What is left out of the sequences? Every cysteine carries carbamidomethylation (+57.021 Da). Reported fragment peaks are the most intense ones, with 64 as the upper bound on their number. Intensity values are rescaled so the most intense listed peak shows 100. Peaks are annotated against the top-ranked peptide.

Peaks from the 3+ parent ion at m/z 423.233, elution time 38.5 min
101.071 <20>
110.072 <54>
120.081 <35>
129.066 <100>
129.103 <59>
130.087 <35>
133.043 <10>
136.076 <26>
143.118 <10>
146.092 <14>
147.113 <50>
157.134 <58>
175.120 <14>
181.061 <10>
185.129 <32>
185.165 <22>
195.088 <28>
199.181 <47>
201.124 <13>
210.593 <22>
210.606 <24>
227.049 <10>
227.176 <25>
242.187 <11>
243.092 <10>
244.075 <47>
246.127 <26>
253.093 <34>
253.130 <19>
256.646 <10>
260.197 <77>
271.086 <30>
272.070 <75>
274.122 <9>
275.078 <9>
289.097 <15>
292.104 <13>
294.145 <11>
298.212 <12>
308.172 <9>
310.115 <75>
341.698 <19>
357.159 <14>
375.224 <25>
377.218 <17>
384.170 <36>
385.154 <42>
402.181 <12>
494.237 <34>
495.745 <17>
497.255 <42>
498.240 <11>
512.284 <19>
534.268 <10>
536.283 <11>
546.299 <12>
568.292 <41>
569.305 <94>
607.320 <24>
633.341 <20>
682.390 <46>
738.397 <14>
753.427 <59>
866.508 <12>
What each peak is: y1 at 147.113, y2 at 260.197, y3 at 375.224, y4 at 512.284, y4 2+ at 256.646, y5 at 569.305, y6 at 682.390, y6 2+ at 341.698, y7 at 753.427, y7 2+ at 377.218, y8 at 866.508, b2 at 289.097, b3 at 402.181, y1-H2O at 129.103, y1-NH3 at 130.087, y2-H2O at 242.187, b2-H2O at 271.086, b2-NH3 at 272.070, b3-H2O at 384.170, b3-NH3 at 385.154, b4-H2O at 497.255, b4-NH3 at 498.240, b5-H2O at 568.292, b7-H2O at 738.397, b9-H2O 2+ at 495.745, a1 at 101.071, internal LA-CO at 157.134, internal LA at 185.129, internal GH at 195.088, internal LL-CO at 199.181, internal LL at 227.176, internal CL-CO at 246.127, internal HD at 253.093, internal CL at 274.122, internal LLA at 298.212, internal LGH at 308.172, internal GHD at 310.115, imm. H at 110.072, imm. C(cam) at 133.043
First choice: QCLLALGHDLK
Confidence: 99%
Monoisotopic mass: 1266.6754 Da; Explained intensity: 71%; Cleavages seen: 9 of 10; Stretches of unproven order: Q1-C2

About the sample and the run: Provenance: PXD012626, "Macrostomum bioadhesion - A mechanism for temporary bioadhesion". The sample was taken from Macrostomum lignano. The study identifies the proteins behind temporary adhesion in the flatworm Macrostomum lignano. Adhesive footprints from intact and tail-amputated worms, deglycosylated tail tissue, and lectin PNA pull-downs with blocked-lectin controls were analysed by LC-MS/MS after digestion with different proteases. The sample: strain: DV1; material: tail tissue; extract: deglycosylated. The peptides come from proteins digested with trypsin. Mass spectrometer: Q Exactive. Fragmentation method: HCD.